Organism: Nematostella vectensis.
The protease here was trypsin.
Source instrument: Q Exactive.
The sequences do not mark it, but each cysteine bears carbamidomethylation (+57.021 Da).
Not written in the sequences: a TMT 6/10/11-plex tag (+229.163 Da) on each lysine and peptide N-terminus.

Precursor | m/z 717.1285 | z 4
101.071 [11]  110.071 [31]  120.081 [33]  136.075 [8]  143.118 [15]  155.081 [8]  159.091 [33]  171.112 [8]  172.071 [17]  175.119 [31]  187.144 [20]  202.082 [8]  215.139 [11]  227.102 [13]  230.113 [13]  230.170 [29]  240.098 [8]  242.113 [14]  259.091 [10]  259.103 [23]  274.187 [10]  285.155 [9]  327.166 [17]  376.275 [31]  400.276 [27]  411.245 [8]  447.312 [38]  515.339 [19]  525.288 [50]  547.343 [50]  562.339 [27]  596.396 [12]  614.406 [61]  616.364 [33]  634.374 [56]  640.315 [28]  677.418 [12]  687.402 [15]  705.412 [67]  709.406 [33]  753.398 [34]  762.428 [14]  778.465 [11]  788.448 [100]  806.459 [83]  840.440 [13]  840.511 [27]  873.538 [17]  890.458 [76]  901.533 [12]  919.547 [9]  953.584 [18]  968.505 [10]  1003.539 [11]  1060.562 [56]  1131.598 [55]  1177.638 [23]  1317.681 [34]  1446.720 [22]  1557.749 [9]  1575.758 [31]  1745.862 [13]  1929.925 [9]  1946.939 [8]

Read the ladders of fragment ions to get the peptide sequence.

The precursor ion (m/z 717.1285, charge 4+) has a neutral mass of 2864.485 Da.

In the y series, reading runs from the C-terminus and begins at water plus a proton (19.018):
y1 175.119: +156.101 = R
y2 274.187: +99.068 = V
y3 411.245: +137.058 = H
y4 525.288: +114.043 = N
y5 640.315: +115.027 = D
y6 753.398: +113.083 = L/I
y7 890.458: +137.060 = H
y8 1003.539: +113.081 = L/I
y9 1060.562: +57.023 = G
y10 1131.598: +71.036 = A
y11 1317.681: +186.083 = W
y12 1446.720: +129.039 = E
y13 1575.758: +129.038 = E
y15 1745.862: +170.104 = possibly A + V, or G + L/I
y17 1946.939: +201.077 = possibly N + S
Intact peptide (MH+) less the final y ion: 918.55 = a gap, left open

Here is the b series, read from the N-terminus and starting from a proton (1.007):
b2 400.276: +399.269 = possibly A + V, or G + L/I, after taking off the terminal +229.16
b3 547.343: +147.067 = F
b4 634.374: +87.031 = S
b5 705.412: +71.038 = A
b6 806.459: +101.047 = T
b7 919.547: +113.088 = L/I
b? 1177.638: +258.091 = maybe E + E

b 1177.638 plus y 1745.862 differs from the neutral mass plus two protons by 57.00 = G
b 1177.638 plus y 1575.758 differs from the neutral mass plus two protons by 113.10 = L/I

Together the steps give (399.269 Da)FSATL(201.077 Da)GLEEWAGLHLDNHVR, with each open stretch written as its mass. Read L as L or I.

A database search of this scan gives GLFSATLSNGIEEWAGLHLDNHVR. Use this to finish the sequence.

- (tmt)-GL: calculated 399.268, observed 399.269
- SN: calculated 201.075, observed 201.077
Its calculated mass is 2864.477 Da, and the precursor gives 2864.485.

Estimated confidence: high
Annotated peaks:
110.07: imm H
120.08: imm F
143.12: internal GI-CO
159.09: imm W
171.11: internal GI
172.07: internal NG
175.12: y1
187.14: internal TL-CO
202.08: internal SN
215.14: internal TL
230.17: tag ion
259.09: internal EE
259.10: internal SNG
274.19: y2
285.16: internal NGI
400.28: b2
411.25: y3
525.29: y4
547.34: b3
616.36: b4-H2O
634.37: b4
640.32: y5
677.42: a5
687.40: b5-H2O
705.41: b5
753.40: y6
778.47: a6
788.45: b6-H2O
806.46: b6
890.46: y7
901.53: b7-H2O
919.55: b7
1003.54: y8
1060.56: y9
1131.60: y10
1177.64: b10
1317.68: y11
1446.72: y12
1557.75: y13-H2O
1575.76: y13
1745.86: y15
1929.93: y17-NH3
1946.94: y17